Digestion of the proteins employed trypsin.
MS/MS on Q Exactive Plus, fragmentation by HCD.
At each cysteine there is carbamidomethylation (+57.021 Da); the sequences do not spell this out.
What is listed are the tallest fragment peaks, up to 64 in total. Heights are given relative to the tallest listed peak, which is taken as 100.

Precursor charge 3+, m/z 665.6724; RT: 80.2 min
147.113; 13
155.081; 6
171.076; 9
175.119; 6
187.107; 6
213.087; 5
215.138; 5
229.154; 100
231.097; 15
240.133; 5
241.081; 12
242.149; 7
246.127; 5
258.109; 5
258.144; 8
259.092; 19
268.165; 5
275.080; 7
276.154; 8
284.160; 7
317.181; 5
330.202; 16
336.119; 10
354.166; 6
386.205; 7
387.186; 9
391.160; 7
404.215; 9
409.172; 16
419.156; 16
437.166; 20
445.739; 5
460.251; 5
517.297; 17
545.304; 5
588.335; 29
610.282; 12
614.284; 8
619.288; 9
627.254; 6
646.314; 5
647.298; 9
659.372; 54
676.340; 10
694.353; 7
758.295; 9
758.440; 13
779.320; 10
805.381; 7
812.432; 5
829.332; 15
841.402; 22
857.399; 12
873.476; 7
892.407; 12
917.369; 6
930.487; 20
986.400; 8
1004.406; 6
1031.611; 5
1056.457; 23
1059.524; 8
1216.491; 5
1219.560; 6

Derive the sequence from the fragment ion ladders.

Since the precursor at m/z 665.6724 has charge 3+, its neutral mass is 1993.995 Da.

Reading the y ions from the C-terminus, with water plus a proton (19.018) as the start:
y1 147.113: +128.095 = K
y2 276.154: +129.041 = E
y3 404.215: +128.061 = Q
y4 517.297: +113.082 = L/I
y5 588.335: +71.038 = A
y6 659.372: +71.037 = A
y7 758.440: +99.068 = V
y8 873.476: +115.036 = D
y9 930.487: +57.011 = G
y10 1059.524: +129.037 = E
Intact peptide (MH+) less the final y ion: 935.48 = unidentified residues

In the b series, reading runs from the N-terminus and begins at a proton (1.007):
b2 259.092: +258.085 = maybe E + E
b 694.353: +435.261 = unidentified residues

From b 694.353, y 1059.524 and the neutral mass: 242.13 = possibly E + L/I, or K + N

The steps fix [258.085][435.261][242.13]EGDVAALQEK, where a mass stands for residues that they leave open. Mass does not tell L from I, so L stands for either.

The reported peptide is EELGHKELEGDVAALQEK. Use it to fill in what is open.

258.085: EE, 258.085 by calculation
435.261: LGHK, 435.259 by calculation
242.13: EL, 242.127 by calculation
Peptide mass: 1993.996 Da (calculated).

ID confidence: 99%
Peaks accounted for:
147.113  y1
231.097  a2
241.081  b2-H2O
242.149  internal LQ
258.109  internal QE
258.144  y2-H2O
259.092  b2
276.154  y2
354.166  b3-H2O
386.205  y3-H2O
387.186  y3-NH3
404.215  y3
517.297  y4
588.335  y5
610.282  b11-H2O²⁺
619.288  b11²⁺
659.372  y6
676.340  b6-H2O
694.353  b6
758.440  y7
805.381  b7-H2O
873.476  y8
930.487  y9
1059.524  y10
1219.560  b11-H2O